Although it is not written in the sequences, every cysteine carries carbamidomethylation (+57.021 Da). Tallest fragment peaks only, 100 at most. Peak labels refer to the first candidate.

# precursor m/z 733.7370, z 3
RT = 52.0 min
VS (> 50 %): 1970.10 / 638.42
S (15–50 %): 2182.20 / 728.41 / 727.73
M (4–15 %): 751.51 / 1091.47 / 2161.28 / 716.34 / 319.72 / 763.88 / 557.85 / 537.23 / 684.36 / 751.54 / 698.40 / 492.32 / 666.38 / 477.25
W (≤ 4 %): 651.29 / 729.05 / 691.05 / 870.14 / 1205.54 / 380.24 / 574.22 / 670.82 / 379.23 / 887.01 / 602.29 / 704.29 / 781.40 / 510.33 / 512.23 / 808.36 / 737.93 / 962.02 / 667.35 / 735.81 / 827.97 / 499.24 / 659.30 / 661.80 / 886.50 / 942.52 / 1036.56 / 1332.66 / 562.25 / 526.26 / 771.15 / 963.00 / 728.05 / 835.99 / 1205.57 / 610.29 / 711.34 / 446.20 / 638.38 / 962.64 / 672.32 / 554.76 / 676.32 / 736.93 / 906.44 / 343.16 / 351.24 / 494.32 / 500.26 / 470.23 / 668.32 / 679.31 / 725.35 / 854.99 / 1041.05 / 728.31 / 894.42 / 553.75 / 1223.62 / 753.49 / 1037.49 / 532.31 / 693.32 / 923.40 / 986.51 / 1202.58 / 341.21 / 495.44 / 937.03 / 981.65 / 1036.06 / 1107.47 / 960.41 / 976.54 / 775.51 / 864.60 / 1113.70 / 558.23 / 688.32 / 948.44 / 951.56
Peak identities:
638.42: y(6)
319.72: y(6)^2
751.51: y(7) +I
864.60: y(8) +L
886.50: y(17)^2
937.03: y(18)^2 +T
1970.10: y(19) +P
1036.06: y(20)^2 +T
691.05: y(20)^3
976.54: y(19)-H2O^2
512.23: b(5)-NH3
711.34: b(7)-NH3
1091.47: b(11)-NH3
727.73: parent-H2O^3
728.05: parent-NH3^3
379.23: int(IPPA)
492.32: int(PPALI)
1036.56: y(20)^2 13C
Peptide matches:
- QTPTTQAGSVDLNLIPPALIK with a sodium ion in place of a proton (+21.982 Da); the site is not settled: 0.40
Precursor neutral mass: 2198.189 Da

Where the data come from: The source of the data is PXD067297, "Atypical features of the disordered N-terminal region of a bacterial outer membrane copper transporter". Species: Caulobacter vibrioides NA1000. Sample conditions: strain: NA1000; medium: PYE. The protease here was trypsin. The spectra were recorded on timsTOF Pro.